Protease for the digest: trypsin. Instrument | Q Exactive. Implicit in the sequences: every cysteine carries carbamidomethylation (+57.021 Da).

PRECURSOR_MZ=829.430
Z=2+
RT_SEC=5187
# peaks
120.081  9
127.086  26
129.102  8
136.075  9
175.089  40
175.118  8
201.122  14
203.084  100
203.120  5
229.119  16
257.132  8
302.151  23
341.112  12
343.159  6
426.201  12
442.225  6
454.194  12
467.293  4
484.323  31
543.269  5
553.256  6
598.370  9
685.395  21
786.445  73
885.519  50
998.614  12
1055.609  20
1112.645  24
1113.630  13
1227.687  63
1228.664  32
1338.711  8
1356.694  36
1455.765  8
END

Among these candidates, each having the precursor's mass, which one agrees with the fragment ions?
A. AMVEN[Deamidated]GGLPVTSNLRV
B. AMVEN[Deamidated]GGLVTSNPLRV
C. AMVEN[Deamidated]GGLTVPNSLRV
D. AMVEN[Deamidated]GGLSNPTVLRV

B

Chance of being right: 98%
Peak assignments: 203.084 b2+, 786.445 y7+, 1227.687 y12+, 885.519 y8+, 175.089 a2+, 1356.694 y13+, 484.323 y4+, 1112.645 y11+, 302.151 b3+, 685.395 y6+, 1055.609 y10+, 229.119 int(VE), 201.122 int(VT), 998.614 y9+, 598.370 y5+, 1338.711 y13-H2O+, 1455.765 y14+, 343.159 int(N[Deamidated]GGL), 467.293 y4-NH3+